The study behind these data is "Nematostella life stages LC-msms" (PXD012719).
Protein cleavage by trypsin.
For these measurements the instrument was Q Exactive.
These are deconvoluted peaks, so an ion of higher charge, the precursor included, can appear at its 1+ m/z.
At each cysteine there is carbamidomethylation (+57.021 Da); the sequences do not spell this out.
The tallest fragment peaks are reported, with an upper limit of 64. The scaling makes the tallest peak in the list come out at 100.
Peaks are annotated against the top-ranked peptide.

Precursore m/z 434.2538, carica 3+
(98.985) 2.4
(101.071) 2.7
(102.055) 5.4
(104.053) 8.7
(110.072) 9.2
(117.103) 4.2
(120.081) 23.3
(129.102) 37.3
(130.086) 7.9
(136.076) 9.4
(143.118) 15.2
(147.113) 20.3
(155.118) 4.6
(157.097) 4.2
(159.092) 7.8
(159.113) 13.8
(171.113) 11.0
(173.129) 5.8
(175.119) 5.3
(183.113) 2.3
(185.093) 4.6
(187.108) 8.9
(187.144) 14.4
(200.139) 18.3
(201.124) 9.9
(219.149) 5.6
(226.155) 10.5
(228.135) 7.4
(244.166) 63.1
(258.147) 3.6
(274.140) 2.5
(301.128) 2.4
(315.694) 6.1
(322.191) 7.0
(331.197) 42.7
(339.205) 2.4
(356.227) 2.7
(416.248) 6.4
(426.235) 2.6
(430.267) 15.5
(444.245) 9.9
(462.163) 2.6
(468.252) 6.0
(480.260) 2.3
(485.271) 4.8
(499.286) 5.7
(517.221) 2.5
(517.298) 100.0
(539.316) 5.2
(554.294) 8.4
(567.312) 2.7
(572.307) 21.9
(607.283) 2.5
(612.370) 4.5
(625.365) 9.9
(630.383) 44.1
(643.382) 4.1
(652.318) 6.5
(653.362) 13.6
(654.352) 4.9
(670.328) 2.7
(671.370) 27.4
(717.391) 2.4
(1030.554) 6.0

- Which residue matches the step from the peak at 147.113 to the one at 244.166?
  Spacing 97.053 -> proline (P), residue mass 97.053.

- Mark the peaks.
  * 102.055 = immonium E
* 129.102 = y1-H2O
* 130.086 = y1-NH3
* 147.113 = y1
* 157.097 = y3-H2O++
* 159.113 = internal SV-CO
* 173.129 = internal LS-CO
* 183.113 = internal LS-H2O
* 185.093 = internal SP
* 187.108 = internal SV
* 200.139 = a2
* 201.124 = internal LS
* 226.155 = y2-H2O
* 228.135 = b2
* 244.166 = y2
* 258.147 = internal KE
* 274.140 = internal SVS
* 315.694 = y6++
* 331.197 = y3
* 339.205 = b3-NH3
* 356.227 = b3
* 430.267 = y4
* 444.245 = internal KESV
* 485.271 = b4
* 499.286 = y5-H2O
* 517.298 = y5
* 554.294 = b5-H2O
* 572.307 = b5
* 612.370 = y6-H2O
* 630.383 = y6
* 643.382 = a6
* 653.362 = b6-H2O
* 654.352 = b6-NH3
* 671.370 = b6

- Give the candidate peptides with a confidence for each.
  * NLKESVLSVSPK (prob. 0.99)

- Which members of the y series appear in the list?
  y1, y2, y3, y4, y5 and y6.